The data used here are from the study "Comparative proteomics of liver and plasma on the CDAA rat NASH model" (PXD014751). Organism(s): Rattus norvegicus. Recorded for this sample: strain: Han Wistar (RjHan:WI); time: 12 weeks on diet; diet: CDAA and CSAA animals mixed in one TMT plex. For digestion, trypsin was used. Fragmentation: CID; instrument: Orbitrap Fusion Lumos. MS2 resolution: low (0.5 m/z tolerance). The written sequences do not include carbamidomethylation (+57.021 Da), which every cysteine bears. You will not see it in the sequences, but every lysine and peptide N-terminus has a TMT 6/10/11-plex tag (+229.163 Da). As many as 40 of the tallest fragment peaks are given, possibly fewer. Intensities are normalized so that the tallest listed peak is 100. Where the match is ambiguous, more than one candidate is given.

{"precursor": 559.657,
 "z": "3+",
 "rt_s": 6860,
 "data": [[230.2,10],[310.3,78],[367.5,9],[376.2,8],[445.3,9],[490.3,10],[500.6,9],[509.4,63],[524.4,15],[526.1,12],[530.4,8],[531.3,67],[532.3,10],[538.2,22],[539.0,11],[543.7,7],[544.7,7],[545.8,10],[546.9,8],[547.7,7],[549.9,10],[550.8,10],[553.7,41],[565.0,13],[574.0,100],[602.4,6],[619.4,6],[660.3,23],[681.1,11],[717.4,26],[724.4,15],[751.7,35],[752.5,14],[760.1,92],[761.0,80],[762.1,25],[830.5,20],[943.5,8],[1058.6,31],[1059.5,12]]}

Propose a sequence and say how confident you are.
#1 SVDEGLLDSKR [99%]

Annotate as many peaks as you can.
310.3 y3^2
509.4 y7^2
531.3 b3
553.7 p-H2O^3
565.0 y8-H2O^2 or b9-NH3^2
574.0 y8^2
602.4 y3-NH3
619.4 y3
660.3 b4
681.1 y10^2
717.4 b5
751.7 b10^2
830.5 b6
943.5 b7
1058.6 b8
1059.5 b8 isotope